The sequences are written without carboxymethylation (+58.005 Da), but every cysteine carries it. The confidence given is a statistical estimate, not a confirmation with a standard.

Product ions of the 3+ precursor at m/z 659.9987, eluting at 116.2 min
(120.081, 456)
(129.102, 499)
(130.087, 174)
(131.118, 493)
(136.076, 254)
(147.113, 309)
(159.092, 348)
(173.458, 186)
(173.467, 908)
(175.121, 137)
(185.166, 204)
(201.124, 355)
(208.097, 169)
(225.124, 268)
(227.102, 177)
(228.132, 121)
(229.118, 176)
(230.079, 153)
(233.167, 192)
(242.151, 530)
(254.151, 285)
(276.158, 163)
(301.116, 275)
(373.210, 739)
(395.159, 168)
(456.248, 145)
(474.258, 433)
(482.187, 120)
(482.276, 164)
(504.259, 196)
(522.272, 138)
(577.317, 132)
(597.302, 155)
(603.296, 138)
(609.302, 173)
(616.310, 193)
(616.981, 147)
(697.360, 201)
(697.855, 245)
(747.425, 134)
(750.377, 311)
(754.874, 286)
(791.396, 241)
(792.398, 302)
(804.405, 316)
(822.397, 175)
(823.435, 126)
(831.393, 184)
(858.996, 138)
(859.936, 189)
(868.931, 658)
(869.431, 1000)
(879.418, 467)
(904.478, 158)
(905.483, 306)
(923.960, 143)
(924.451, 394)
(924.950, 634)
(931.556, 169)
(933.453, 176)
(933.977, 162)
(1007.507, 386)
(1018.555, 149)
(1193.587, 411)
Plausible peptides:
  LQEVDSLWKEFETPEK, very strong
Theoretical neutral mass: 1976.9731 Da
Explained intensity: 59%
Bond coverage: 13 of 15
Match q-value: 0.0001
Protein's organism: Homo sapiens
Measured neutral mass: 1976.974 Da
Order taken from the database: L1-Q2, S6-L7
Explained peaks: 147.113 y1, 276.158 y2, 373.210 y3, 474.258 y4, 603.296 y5, 750.377 y6, 879.418 y7, 1007.507 y8, 504.259 y8(2+), 1193.587 y9, 597.302 y9(2+), 697.360 y11(2+), 754.874 y12(2+), 804.405 y13(2+), 868.931 y14(2+), 242.151 b2, 129.102 y1-H2O, 130.087 y1-NH3, 456.248 y4-H2O, 229.118 y4-NH3(2+), 859.936 y14-H2O(2+), 923.960 y15-H2O(2+), 924.451 y15-NH3(2+), 225.124 b2-NH3, 201.124 SL internal, 227.102 PE internal, 120.081 imm. F, 159.092 imm. W, 869.431 y14(2+) M+1, 924.950 y15-NH3(2+) M+1

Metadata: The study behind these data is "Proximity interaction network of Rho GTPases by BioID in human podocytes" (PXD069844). The biological source of the sample is Homo sapiens. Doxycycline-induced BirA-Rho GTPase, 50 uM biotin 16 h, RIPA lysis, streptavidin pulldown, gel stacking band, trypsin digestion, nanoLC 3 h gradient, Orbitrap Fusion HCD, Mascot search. The sample: material: immortalized podocytes, streptavidin pulldown; treatment: BioID bait Cdc42; genotype: wild type. Digestion: trypsin. Acquisition was done on Orbitrap Fusion.